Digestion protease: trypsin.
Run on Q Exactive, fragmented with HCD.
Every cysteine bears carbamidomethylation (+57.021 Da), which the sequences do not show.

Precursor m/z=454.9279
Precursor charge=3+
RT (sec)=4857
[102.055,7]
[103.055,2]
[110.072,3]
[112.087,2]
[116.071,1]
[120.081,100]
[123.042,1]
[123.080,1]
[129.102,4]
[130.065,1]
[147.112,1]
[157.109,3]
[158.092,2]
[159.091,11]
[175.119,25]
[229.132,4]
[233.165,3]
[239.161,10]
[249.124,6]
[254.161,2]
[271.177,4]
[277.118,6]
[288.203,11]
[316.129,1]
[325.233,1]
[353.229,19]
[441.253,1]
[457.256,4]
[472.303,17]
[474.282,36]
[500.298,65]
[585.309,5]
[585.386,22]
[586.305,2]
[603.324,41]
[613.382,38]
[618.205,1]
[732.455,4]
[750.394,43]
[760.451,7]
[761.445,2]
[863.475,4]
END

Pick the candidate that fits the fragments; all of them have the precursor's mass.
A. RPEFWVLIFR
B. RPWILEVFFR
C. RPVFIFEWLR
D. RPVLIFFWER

Choose C, RPVFIFEWLR. The b and y ions that match come to 2 for A, 2 for B, 11 for C and 3 for D.

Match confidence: 0.99
Fragment assignments: F immonium = 120.081, b4 = 500.298, y5 = 750.394, y4 = 603.324, b5 = 613.382, y3 = 474.282, y1 = 175.119, a5 = 585.386, b3 = 353.229, a4 = 472.303, W immonium = 159.091, y2 = 288.203, b6 = 760.451, E immonium = 102.055, int(FE-CO) = 249.124, int(FE) = 277.118, y4-H2O = 585.309, y3-NH3 = 457.256, y6 = 863.475, y2-NH3 = 271.177, y3-NH3^2 = 229.132, a6 = 732.455, y1-H2O = 157.109, R-NH3 immonium = 112.087, y4-NH3 = 586.305, y1-NH3 = 158.092, b2 = 254.161, int(EW) = 316.129, a3 = 325.233